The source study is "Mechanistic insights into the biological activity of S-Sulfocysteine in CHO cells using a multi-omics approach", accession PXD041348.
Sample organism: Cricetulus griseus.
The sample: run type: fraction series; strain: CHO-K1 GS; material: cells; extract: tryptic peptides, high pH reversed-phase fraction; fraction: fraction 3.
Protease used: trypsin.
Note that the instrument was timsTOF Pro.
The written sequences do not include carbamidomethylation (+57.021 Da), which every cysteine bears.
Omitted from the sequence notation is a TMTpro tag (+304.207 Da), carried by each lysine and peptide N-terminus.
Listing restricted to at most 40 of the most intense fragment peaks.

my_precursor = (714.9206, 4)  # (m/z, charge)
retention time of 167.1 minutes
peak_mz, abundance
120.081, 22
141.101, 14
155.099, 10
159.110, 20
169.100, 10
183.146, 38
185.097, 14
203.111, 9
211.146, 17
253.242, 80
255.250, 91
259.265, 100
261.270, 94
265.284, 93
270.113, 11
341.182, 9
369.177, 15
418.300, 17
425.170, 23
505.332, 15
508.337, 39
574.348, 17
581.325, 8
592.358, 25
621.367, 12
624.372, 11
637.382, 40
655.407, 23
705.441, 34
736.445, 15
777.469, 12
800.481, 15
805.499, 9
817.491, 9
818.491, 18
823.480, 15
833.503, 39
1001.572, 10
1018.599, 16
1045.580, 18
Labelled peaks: 508.337 is y2 +GK, 637.382 is y3 +E, 736.445 is y4 +V, 823.480 is y5 +S, 505.332 is b2 +SL, 592.358 is b3 +S, 705.441 is b4 +L, 833.503 is b5 +Q, 1045.580 is b7 +PD, 1018.599 is y7-NH3, 574.348 is b3-H2O, 369.177 is internal-VPGD, 581.325 is internal-PGDVIV
Peptide: SLSLQPDPIVVPGDVIVSVEGK
How sure: good, 90%
Next best: none in contention
Modified residues: only the fixed ones
Chemical formula: C117[13C]14H220N26[15N]4O39
Calculated monoisotopic mass: 2855.6505 Da
Mass error: +1.0 ppm
Bond coverage: 9 of 21
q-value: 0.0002
Precursor neutral mass: 2855.653 Da